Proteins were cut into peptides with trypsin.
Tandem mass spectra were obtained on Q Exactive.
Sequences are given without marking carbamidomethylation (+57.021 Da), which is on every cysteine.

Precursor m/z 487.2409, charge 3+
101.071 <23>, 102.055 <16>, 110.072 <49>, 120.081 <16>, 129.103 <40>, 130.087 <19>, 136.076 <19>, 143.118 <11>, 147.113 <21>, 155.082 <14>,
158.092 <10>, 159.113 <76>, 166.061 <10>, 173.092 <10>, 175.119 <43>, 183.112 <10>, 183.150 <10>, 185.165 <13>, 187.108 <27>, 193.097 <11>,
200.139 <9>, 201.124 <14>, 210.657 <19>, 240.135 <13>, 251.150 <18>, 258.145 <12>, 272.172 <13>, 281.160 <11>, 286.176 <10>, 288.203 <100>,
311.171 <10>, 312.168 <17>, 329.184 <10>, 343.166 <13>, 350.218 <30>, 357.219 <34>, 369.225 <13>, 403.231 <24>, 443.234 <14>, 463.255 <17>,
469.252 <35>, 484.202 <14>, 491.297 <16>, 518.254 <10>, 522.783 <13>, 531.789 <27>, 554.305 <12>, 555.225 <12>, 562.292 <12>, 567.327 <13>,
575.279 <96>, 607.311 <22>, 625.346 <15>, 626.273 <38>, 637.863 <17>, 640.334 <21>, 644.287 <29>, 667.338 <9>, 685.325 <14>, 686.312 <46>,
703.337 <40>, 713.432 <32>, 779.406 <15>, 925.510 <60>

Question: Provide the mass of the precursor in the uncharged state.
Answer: With 1.00728 as the proton mass, (m/z − 1.00728) × 3 = 1458.701 Da.

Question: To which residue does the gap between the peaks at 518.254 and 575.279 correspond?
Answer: A residue mass of 57.021, that of glycine (G), matches the observed gap of 57.025.

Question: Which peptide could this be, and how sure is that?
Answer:
* EKEDAALQGDDLR [99%]

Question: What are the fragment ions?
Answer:
101.071	imm(Q)
102.055	a1+
158.092	y1-NH3+
175.119	y1+
240.135	b2-H2O+
258.145	b2+
288.203	y2+
343.166	y6-H2O++
403.231	y3+
484.202	b4-H2O+
518.254	y4+
575.279	y5+
626.273	b6-H2O+
644.287	b6+
685.325	y6-H2O+
686.312	y6-NH3+
703.337	y6+

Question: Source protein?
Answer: Ubiquitin-like domain-containing protein (TGGT1_207240, A0A125YFE7), residues 20 to 32.

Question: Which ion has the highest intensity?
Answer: The identity of the m/z 288.203 peak is y2+: the last 2 residues (LR), charge 1+.